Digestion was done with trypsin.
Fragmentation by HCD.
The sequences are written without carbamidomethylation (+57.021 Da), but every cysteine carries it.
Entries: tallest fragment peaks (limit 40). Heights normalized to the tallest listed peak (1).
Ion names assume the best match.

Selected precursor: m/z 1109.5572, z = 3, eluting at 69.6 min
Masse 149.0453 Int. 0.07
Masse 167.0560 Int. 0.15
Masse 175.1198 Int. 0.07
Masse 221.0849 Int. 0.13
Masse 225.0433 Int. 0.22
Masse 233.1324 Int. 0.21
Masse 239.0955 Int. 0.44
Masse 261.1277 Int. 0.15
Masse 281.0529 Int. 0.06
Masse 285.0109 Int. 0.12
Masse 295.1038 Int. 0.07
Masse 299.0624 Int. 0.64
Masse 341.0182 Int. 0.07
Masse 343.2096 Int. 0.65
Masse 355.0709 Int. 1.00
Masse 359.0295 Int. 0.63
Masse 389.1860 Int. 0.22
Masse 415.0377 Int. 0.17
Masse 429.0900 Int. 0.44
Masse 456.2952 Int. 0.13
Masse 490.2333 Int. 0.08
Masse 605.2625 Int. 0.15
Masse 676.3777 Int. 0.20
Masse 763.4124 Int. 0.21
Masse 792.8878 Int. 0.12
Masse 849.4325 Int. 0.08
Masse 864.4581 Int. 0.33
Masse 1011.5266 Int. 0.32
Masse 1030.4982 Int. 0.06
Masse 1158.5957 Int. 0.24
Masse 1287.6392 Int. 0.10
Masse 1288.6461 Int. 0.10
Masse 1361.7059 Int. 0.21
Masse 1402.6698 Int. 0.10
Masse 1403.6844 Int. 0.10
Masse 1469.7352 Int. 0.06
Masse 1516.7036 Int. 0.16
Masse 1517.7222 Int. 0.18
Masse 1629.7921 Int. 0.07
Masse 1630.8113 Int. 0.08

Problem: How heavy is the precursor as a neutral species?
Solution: Take the m/z, subtract 1.00728, multiply what remains by 3, and you get 3325.650 Da.

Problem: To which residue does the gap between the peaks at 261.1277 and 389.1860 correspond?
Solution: A gap of 128.0583 fits glutamine (Q), residue mass 128.0586.

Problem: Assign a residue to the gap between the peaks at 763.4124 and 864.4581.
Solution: The gap amounts to 101.0457; the matching residue is threonine (T) at residue mass 101.0477.

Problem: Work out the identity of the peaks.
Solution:
175.1198 y1
343.2096 y3
456.2952 y4
676.3777 y6
763.4124 y7
864.4581 y8
1011.5266 y9
1158.5957 y10
1287.6392 y11
1402.6698 y12
1516.7036 y13
1629.7921 y14
1361.7059 y24++
1469.7352 y26++
261.1277 b2
389.1860 b3
490.2333 b4
605.2625 b5
1030.4982 b9
792.8878 b14++
849.4325 b15++
233.1324 a2
1288.6461 y11 isotope
1403.6844 y12 isotope

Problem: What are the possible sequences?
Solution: {"M[Oxidation]LQTDPTARPTINELLNDEFFTSGYIPAR": "99%"}

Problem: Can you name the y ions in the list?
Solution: y1, y3, y4, y6, y7, y8, y9, y10, y11, y12, y13, y14, y24 and y26.